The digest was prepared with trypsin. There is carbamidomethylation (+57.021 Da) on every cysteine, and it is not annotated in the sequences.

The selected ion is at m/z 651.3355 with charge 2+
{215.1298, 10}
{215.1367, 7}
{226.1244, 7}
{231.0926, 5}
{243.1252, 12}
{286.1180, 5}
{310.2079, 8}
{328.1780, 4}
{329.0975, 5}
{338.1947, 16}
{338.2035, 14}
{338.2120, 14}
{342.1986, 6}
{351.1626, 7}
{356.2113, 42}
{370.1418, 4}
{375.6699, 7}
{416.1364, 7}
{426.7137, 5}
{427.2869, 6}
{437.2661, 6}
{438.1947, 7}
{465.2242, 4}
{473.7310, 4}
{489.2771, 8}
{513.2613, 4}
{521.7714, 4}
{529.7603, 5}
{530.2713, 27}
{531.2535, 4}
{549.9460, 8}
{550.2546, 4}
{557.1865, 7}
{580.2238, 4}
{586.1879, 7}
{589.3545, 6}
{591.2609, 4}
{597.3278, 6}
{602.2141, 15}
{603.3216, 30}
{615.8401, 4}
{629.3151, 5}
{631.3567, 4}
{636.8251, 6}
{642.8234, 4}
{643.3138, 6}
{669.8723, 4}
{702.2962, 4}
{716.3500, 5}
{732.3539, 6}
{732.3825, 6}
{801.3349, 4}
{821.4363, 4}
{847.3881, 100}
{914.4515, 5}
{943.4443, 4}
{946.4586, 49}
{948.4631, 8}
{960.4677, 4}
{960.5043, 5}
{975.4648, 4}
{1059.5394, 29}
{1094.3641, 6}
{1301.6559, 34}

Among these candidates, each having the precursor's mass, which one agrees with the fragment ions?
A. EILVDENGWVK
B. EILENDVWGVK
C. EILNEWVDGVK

A
How many b and y ions match? 9 for A, 6 for B and 5 for C.

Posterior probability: 99%
Peak assignments:
y7 847.39
y8 946.46
b3 356.21
p 1301.66
y5 603.32
y9 1059.54
y9++ 530.27
b3-H2O 338.20
y4 489.28
a2 215.14
int DENG 416.14
b4-H2O 437.27
y6 732.35
y8-NH3++ 465.22
y8++ 473.73
p-NH3++ 642.82